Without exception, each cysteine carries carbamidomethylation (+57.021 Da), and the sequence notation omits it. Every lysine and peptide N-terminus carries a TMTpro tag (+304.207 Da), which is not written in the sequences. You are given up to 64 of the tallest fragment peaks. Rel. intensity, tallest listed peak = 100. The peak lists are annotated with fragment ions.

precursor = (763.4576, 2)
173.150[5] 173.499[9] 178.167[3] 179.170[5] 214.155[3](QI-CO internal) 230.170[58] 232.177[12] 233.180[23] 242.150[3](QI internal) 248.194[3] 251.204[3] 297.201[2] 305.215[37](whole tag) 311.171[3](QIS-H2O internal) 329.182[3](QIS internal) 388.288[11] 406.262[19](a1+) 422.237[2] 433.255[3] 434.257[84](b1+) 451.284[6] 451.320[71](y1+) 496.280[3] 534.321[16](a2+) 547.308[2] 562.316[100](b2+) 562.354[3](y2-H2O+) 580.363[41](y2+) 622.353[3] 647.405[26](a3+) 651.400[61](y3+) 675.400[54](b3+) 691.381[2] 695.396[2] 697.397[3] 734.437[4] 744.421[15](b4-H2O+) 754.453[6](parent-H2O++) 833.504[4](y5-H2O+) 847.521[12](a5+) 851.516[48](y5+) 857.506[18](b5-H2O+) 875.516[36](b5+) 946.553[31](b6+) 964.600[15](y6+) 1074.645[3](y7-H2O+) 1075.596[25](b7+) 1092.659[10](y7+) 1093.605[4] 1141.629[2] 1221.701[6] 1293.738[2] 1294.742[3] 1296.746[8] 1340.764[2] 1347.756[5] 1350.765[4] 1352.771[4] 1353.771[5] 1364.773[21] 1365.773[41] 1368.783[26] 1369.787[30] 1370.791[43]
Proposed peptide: EQISLAEK
Confidence: confident, 99%
Mods: only the fixed ones | Molecular formula: C55[13C]14H118N12[15N]4O21 | Calculated monoisotopic mass: 1524.9009 Da | Precursor error: -0.1 ppm | Share of listed intensity explained: 67% | Cleavages seen: 6 of 7 | Organism: Rattus norvegicus | Observed mass: 1524.901 Da | Residues the ladder does not order: S4-L5

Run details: The sample was sourced from Rattus norvegicus. Recorded for this sample: material: whole brain. The proteins underwent trypsin digestion. Mass spectrometer Orbitrap Fusion, fragmentation HCD.